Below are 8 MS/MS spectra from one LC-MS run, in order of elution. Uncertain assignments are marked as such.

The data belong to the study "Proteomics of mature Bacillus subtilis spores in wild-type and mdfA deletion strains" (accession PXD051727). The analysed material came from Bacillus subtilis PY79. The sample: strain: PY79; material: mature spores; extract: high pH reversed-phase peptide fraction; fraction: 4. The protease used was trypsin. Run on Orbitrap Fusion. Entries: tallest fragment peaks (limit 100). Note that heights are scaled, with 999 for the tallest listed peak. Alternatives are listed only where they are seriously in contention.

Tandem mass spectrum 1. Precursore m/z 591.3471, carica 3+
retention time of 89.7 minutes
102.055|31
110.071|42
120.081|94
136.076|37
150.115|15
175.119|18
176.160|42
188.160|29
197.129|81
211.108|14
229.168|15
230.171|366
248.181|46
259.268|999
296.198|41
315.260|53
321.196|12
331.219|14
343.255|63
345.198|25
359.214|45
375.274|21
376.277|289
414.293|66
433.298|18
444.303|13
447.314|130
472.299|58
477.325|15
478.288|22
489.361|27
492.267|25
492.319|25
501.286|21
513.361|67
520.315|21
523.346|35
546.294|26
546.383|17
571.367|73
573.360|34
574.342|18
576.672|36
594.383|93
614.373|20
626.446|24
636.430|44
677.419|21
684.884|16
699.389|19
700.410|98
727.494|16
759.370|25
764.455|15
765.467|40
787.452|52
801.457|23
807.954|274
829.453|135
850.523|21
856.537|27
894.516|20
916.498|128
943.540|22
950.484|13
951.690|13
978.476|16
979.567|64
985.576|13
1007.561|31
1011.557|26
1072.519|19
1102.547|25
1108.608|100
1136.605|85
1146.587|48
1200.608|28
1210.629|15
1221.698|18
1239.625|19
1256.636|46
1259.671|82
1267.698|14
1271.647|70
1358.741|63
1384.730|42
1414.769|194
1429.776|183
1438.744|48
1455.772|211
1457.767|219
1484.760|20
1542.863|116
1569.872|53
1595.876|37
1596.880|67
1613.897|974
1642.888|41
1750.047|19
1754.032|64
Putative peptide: (tmt)-LAVITEEELFK(tmt) and a sodium ion in place of a proton (+21.982 Da), position not fixed by the fragments, probable, 90%
Protein: Transcription-repair-coupling factor (mfd, P37474)
Fragment matches:
* 102.055 = imm. E
* 120.081 = imm. F
* 230.171 = whole tag
* 315.260 = a1
* 343.255 = b1
* 376.277 = y1
* 414.293 = b2
* 513.361 = b3
* 523.346 = y2
* 626.446 = b4
* 636.430 = y3
* 727.494 = b5
* 765.467 = y4
* 856.537 = b6
* 916.498 = y5
* 979.567 = a7
* 1007.561 = b7
* 1108.608 = a8
* 1136.605 = b8
* 1146.587 = y7
* 1259.671 = y8
* 1358.741 = y9
* 1429.776 = y10

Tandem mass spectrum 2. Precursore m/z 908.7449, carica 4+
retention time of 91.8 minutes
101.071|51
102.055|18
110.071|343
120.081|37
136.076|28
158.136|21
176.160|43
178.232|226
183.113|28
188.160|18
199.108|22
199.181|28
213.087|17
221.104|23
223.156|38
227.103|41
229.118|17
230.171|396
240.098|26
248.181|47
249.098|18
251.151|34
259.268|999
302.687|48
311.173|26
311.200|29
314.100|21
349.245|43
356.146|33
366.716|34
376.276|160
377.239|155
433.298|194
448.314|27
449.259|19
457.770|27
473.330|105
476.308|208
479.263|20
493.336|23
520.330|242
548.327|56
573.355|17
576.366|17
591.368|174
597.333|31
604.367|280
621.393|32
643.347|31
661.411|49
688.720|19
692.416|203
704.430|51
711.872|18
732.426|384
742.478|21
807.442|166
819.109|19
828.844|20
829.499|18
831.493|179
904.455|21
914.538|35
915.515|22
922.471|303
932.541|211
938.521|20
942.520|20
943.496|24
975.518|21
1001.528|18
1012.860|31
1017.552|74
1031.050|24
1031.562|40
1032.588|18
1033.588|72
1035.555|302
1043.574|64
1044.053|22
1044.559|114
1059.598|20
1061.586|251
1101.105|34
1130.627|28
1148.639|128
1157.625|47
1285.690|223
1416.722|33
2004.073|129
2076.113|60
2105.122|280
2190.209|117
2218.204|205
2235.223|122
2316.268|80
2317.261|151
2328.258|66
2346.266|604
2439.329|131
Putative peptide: (tmt)-FVQQVTEPEETK(tmt)ETLQHLLDDTASGK(tmt) picked at isotope +1, confident, 99%
PTMs: a TMT 6/10/11-plex tag on the N-terminus, a TMT 6/10/11-plex tag on K12 and a TMT 6/10/11-plex tag on K26
Share of listed intensity explained: 70%
Backbone bonds with an ion: 21 of 25
Protein: Methionine import ATP-binding protein MetN (metN, O32169)
Order not fixed by the main ion series: P8-E10, T11-E13
Fragment matches:
* 101.071 = imm. Q
* 102.055 = imm. E
* 110.071 = imm. H
* 120.081 = imm. F
* 199.108 = int EP-CO
* 223.156 = int HL-CO
* 227.103 = int EP
* 229.118 = int LD
* 230.171 = whole tag
* 251.151 = int HL
* 349.245 = a1
* 356.146 = int EPE
* 376.276 = y1
* 377.239 = b1
* 433.298 = y2
* 448.314 = a2
* 476.308 = b2
* 479.263 = int HLLD
* 520.330 = y3
* 573.355 = y4-H2O
* 576.366 = a3
* 591.368 = y4
* 604.367 = b3
* 643.347 = y10++
* 692.416 = y5
* 704.430 = a4
* 732.426 = b4
* 807.442 = y6
* 831.493 = b5
* 904.455 = y7-H2O
* 914.538 = b6-H2O
* 915.515 = b6-NH3
* 922.471 = y7
* 932.541 = b6
* 943.496 = int PEETK(tmt)E
* 1017.552 = y8-H2O
* 1033.588 = a7
* 1035.555 = y8
* 1043.574 = b7-H2O
* 1044.053 = b14-H2O++
* 1044.559 = b7-NH3
* 1061.586 = b7
* 1130.627 = y9-H2O
* 1148.639 = y9
* 1285.690 = y10
* 1416.722 = b10
* 2004.073 = b13
* 2105.122 = b14
* 2190.209 = a15
* 2218.204 = b15
* 2328.258 = b16-H2O
* 2346.266 = b16

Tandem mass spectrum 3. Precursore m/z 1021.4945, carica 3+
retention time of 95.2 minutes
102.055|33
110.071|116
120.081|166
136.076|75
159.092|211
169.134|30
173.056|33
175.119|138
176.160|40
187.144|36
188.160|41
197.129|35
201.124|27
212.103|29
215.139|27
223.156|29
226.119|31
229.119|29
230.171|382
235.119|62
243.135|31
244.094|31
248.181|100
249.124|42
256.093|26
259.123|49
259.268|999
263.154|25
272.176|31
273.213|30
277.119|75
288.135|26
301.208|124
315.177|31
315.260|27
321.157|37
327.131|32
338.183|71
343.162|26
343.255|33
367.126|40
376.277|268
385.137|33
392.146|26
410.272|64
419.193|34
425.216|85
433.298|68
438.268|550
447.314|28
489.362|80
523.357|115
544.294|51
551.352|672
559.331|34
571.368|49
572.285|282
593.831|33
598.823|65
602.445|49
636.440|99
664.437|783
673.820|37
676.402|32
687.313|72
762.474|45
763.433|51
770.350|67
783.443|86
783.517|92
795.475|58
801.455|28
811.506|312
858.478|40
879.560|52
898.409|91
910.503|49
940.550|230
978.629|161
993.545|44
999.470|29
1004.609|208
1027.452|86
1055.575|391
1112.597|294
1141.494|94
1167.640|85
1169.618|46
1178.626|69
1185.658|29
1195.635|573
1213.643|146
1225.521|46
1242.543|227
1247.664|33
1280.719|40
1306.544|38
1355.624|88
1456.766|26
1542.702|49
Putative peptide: (tmt)-AHILFEDGTIEWLTNEQM(ox)DFSYR picked at isotope +2, confident, 98%
PTMs: a TMT 6/10/11-plex tag on the N-terminus and oxidation on M18
Share of listed intensity explained: 64%
Backbone bonds with an ion: 15 of 22
Protein: UDP-N-acetylenolpyruvoylglucosamine reductase (murB, P18579)
Order not fixed by the main ion series: I10-L13, T14-M18
Fragment matches:
* 102.055 = imm. E
* 110.071 = imm. H
* 120.081 = imm. F
* 136.076 = imm. Y
* 159.092 = imm. W
* 173.056 = int DG
* 175.119 = y1
* 187.144 = int TI-CO
* 197.129 = int TI-H2O
* 215.139 = int TI
* 230.171 = whole tag
* 243.135 = int IE
* 244.094 = int NE
* 249.124 = int FE-CO
* 273.213 = a1
* 277.119 = int FE
* 301.208 = b1
* 321.157 = y2-NH3
* 338.183 = y2
* 392.146 = int FED
* 410.272 = a2
* 425.216 = y3
* 438.268 = b2
* 523.357 = a3
* 551.352 = b3
* 572.285 = y4
* 636.440 = a4
* 664.437 = b4
* 687.313 = y5
* 770.350 = y6-CH4SO
* 811.506 = b5
* 898.409 = y7-CH4SO
* 940.550 = b6
* 1027.452 = y8-CH4SO
* 1055.575 = b7
* 1112.597 = b8
* 1141.494 = y9-CH4SO
* 1185.658 = a9
* 1195.635 = b9-H2O
* 1213.643 = b9
* 1242.543 = y10-CH4SO
* 1306.544 = y10
* 1355.624 = y11-CH4SO

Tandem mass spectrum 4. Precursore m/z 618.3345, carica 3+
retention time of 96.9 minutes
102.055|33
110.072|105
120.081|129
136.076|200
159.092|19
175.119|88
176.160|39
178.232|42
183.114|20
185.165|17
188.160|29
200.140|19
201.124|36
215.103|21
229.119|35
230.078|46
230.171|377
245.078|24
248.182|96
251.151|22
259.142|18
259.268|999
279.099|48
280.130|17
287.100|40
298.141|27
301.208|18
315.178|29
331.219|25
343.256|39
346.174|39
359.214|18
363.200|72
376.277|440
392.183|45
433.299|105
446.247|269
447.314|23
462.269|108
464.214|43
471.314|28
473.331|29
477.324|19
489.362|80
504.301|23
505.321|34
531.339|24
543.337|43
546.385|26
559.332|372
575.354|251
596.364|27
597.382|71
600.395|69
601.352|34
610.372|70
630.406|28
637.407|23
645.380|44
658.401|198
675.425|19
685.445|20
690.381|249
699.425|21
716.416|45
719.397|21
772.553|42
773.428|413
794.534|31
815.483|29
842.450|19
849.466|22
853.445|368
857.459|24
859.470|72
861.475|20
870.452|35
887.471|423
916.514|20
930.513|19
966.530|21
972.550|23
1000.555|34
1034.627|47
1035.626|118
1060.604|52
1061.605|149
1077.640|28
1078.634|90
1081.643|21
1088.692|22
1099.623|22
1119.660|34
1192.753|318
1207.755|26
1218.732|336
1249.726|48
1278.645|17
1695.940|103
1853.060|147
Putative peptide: (tmt)-TN(deam)LVN(deam)NIYDLVSTR, confident, 98%
PTMs: a TMT 6/10/11-plex tag on the N-terminus, deamidation on N2 and deamidation on N5
Share of listed intensity explained: 42%
Backbone bonds with an ion: 12 of 13
Protein: Putative sporulation-specific glycosylase YdhD (ydhD, O05495)
Order not fixed by the main ion series: S12-T13
Fragment matches:
* 136.076 = imm. Y
* 175.119 = y1
* 230.171 = whole tag
* 259.142 = y2-NH3
* 331.219 = b1
* 346.174 = y3-NH3
* 363.200 = y3
* 392.183 = int IYD
* 446.247 = b2
* 462.269 = y4
* 531.339 = a3
* 559.332 = b3
* 575.354 = y5
* 630.406 = a4
* 658.401 = b4
* 690.381 = y6
* 773.428 = b5
* 853.445 = y7
* 859.470 = a6
* 870.452 = b6-NH3
* 887.471 = b6
* 966.530 = y8
* 1000.555 = b7
* 1278.645 = b9

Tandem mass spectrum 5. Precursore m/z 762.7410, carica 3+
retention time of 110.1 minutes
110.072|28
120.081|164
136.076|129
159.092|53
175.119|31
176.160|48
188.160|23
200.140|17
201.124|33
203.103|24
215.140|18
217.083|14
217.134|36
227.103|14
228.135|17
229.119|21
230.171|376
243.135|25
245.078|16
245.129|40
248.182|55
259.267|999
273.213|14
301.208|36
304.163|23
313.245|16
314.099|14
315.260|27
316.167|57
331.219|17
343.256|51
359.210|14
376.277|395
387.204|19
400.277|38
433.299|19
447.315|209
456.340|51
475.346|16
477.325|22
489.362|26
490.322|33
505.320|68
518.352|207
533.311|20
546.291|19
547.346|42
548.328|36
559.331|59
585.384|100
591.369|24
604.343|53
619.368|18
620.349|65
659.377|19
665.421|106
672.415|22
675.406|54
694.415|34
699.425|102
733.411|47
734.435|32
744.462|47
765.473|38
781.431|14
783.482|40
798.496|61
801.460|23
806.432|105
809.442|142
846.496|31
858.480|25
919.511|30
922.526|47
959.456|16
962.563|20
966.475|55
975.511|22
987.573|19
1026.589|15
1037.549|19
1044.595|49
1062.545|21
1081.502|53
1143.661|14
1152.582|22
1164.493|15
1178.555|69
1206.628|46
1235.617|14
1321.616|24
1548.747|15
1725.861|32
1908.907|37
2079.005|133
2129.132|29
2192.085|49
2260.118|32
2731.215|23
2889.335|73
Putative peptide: (tmt)-AVFFDLDDTLLWDEK(tmt) picked at isotope +1, confident, 99%
PTMs: a TMT 6/10/11-plex tag on the N-terminus and a TMT 6/10/11-plex tag on K15
Share of listed intensity explained: 28%
Backbone bonds with an ion: 13 of 14
Protein: Phosphoserine phosphatase (serB, P94512)
Order not fixed by the main ion series: T9-L10
Fragment matches:
* 120.081 = imm. F
* 159.092 = imm. W
* 230.171 = whole tag
* 273.213 = a1
* 301.208 = b1
* 376.277 = y1
* 400.277 = b2
* 505.320 = y2
* 547.346 = b3
* 620.349 = y3
* 694.415 = b4
* 806.432 = y4
* 809.442 = b5
* 919.511 = y5
* 922.526 = b6
* 1037.549 = b7
* 1152.582 = b8
* 1235.617 = b9-H2O

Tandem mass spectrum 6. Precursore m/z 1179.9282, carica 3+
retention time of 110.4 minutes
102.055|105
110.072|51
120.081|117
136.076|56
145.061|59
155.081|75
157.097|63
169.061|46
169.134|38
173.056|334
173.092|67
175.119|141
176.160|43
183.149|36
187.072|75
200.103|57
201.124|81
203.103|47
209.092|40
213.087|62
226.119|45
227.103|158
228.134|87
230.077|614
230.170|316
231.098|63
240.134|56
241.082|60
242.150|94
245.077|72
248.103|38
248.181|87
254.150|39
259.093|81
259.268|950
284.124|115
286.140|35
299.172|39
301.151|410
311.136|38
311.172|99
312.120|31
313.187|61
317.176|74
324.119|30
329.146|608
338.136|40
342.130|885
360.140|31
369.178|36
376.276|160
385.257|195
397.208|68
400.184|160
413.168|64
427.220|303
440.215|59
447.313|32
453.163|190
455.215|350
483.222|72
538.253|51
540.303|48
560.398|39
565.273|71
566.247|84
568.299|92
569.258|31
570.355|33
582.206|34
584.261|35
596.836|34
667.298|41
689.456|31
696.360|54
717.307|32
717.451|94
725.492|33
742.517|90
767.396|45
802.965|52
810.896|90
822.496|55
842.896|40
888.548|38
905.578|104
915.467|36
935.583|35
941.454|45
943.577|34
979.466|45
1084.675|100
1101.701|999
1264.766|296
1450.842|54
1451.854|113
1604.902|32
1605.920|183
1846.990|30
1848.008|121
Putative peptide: (tmt)-K(tmt)AFEEEM(ox)DDDFN(deam)TANAISVLFDLAK(tmt), unlikely, 15% / (tmt)-K(tmt)AFEEEM(ox)DDDFNTAN(deam)AISVLFDLAK(tmt), unlikely, 15% / (tmt)-K(tmt)AFEEEM(ox)DDDFNTANAISVLFDLAK(tmt) picked at isotope +1, unlikely, 5%
Either deamidation, or the instrument picked a heavier isotope.
Fragment matches, taking the likeliest candidate:
* 102.055 = imm. E
* 120.081 = imm. F
* 230.170 = whole tag
* 376.276 = y1
* 447.313 = y2
* 560.398 = y3
* 596.836 = b6++
* 822.496 = y5
* 842.896 = b10++
* 935.583 = y6

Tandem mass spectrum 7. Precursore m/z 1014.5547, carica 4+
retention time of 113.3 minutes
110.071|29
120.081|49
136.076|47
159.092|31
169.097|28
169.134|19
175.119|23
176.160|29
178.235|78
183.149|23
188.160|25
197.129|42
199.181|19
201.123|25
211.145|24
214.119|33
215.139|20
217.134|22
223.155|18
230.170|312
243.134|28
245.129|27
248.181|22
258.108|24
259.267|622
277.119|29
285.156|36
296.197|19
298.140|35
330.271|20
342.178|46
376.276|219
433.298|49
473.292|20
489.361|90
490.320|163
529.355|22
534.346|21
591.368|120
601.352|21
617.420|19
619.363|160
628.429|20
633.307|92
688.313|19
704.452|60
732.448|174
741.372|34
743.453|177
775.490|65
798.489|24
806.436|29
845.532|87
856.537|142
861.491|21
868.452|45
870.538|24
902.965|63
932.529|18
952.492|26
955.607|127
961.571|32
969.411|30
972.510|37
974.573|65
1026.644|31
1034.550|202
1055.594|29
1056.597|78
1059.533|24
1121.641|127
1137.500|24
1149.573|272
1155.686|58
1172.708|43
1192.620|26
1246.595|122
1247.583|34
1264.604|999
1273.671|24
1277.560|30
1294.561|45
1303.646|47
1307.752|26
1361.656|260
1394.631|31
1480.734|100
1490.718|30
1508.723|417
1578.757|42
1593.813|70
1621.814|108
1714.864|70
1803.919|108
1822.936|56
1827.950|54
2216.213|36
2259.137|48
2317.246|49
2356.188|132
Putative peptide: (tmt)-VSLVDLVAELNQEVTAEEVNAALK(tmt)EAAEGDLK(tmt), probable, 85%
PTMs: a TMT 6/10/11-plex tag on the N-terminus, a TMT 6/10/11-plex tag on K24 and a TMT 6/10/11-plex tag on K32
Share of listed intensity explained: 16%
Backbone bonds with an ion: 12 of 31
Protein: Glyceraldehyde-3-phosphate dehydrogenase 1 (gapA, P09124)
Specificity: one end was not made by the enzyme
Order not fixed by the main ion series: V1-L3, L10-T15, A16-E25, A27-D30
Fragment matches:
* 230.170 = whole tag
* 376.276 = y1
* 489.361 = y2
* 529.355 = b3
* 628.429 = b4
* 743.453 = b5
* 856.537 = b6
* 861.491 = y6
* 932.529 = y7
* 955.607 = b7
* 1026.644 = b8
* 1155.686 = b9
* 2216.213 = y17

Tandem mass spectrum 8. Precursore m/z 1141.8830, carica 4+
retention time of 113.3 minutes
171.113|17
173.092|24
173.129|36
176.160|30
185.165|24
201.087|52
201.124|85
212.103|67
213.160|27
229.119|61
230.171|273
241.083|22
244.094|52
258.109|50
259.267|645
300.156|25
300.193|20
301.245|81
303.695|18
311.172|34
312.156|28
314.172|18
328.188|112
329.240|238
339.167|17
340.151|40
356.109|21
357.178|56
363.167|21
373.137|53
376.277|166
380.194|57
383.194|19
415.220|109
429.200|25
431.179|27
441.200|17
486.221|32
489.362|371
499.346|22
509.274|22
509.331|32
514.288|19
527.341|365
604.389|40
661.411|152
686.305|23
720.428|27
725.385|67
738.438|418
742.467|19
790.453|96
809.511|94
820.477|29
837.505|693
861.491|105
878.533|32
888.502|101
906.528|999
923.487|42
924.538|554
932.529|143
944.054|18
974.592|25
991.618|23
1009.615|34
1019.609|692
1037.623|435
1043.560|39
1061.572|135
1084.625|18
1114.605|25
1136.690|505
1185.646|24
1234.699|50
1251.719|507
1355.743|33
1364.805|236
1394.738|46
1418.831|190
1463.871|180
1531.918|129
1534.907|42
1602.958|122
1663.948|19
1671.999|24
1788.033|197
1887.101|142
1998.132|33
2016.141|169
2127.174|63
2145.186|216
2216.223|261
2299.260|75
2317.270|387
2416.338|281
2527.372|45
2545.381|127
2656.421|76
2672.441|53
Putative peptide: (tmt)-VPTPNVSLVDLVAELNQEVTAEEVNAALK(tmt)EAAEGDLK(tmt) picked at isotope +1, likely, 65% / (tmt)-VPTPNVSLVDLVAELN(deam)QEVTAEEVNAALK(tmt)EAAEGDLK(tmt), unlikely, 25% / (tmt)-VPTPNVSLVDLVAELNQ(deam)EVTAEEVNAALK(tmt)EAAEGDLK(tmt), unlikely, 5%
Either deamidation, or the instrument picked a heavier isotope.
Protein: Glyceraldehyde-3-phosphate dehydrogenase 1 (gapA, P09124)
Fragment matches, taking the likeliest candidate:
* 171.113 = int VA
* 173.092 = int TA
* 173.129 = int SL-CO
* 185.165 = int LV-CO
* 201.087 = int AE
* 201.124 = int SL
* 212.103 = int PN
* 213.160 = int LV
* 229.119 = int DL
* 230.171 = whole tag
* 258.109 = int QE
* 300.156 = int VAE
* 300.193 = int VSL
* 301.245 = a1
* 311.172 = int PNV
* 314.172 = int AEL
* 328.188 = int LVD
* 329.240 = b1
* 339.167 = int ELN-H2O
* 357.178 = int ELN
* 373.137 = int AEGD
* 376.277 = y1
* 415.220 = int SLVD
* 429.200 = int AEEV
* 431.179 = int TAEE
* 489.362 = y2
* 499.346 = a3
* 509.274 = int PTPNV
* 509.331 = b3-H2O
* 527.341 = b3
* 604.389 = y3
* 661.411 = y4
* 720.428 = b5-H2O
* 738.438 = b5
* 790.453 = y5
* 809.511 = a6
* 820.477 = b6-NH3
* 837.505 = b6
* 861.491 = y6
* 906.528 = b7-H2O
* 924.538 = b7
* 932.529 = y7
* 944.054 = y14++
* 1019.609 = b8-H2O
* 1037.623 = b8
* 1043.560 = y8-H2O
* 1061.572 = y8
* 1136.690 = b9
* 1234.699 = b10-NH3
* 1251.719 = b10
* 1364.805 = b11
* 1418.831 = y9
* 1463.871 = b12
* 1531.918 = y10
* 1534.907 = b13
* 1602.958 = y11
* 1663.948 = b14
* 1788.033 = y13
* 1887.101 = y14
* 1998.132 = y15-H2O
* 2016.141 = y15
* 2127.174 = y16-H2O
* 2145.186 = y16
* 2216.223 = y17
* 2299.260 = y18-H2O
* 2317.270 = y18
* 2416.338 = y19
* 2527.372 = y20-H2O
* 2545.381 = y20
* 2656.421 = y21-NH3